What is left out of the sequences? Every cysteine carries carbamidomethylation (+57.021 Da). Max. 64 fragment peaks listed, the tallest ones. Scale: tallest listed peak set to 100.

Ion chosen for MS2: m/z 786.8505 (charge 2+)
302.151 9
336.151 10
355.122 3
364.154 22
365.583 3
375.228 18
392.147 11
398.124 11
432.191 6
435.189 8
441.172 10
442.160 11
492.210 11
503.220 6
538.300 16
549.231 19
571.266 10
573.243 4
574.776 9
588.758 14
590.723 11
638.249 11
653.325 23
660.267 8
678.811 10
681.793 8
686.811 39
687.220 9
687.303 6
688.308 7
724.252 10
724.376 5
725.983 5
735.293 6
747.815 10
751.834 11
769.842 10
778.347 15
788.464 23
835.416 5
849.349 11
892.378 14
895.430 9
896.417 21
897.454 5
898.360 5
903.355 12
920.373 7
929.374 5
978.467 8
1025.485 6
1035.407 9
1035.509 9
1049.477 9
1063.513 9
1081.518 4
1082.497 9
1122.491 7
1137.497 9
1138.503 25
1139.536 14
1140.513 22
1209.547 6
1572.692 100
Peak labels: 336.15 is a3; 364.15 is b3; 375.23 is y3; 435.19 is b4; 492.21 is b5; 538.30 is y4; 549.23 is b6; 653.33 is y5; 660.27 is b7-H2O; 686.81 is y13++; 724.38 is y6; 735.29 is b8; 778.35 is precursor-NH3++; 849.35 is b9; 892.38 is a10; 895.43 is y8; 903.36 is b10-NH3; 920.37 is b10; 1035.41 is b11; 1138.50 is y11; 1209.55 is y12; 1572.69 is precursor
Potential peptides:
1) AEYAGGEGNAN(+0.98)YSIR (99%)
Formula: C66H97N19O26 | Theoretical neutral mass: 1571.6852 Da | Matched intensity: 51% | From protein: TonB-dependent receptor (CCNA_03248, A0A0H3CB68) | Position in protein: 94-108 | Taxon: Caulobacter vibrioides | Observed mass: 1571.686 Da | Stretches of unproven order: A1-E2, S13-R15

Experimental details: Organism of origin: Caulobacter vibrioides NA1000. The sample: strain: NA1000; medium: PYE. Protein cleavage by trypsin. Measurements were performed with timsTOF Pro as the instrument.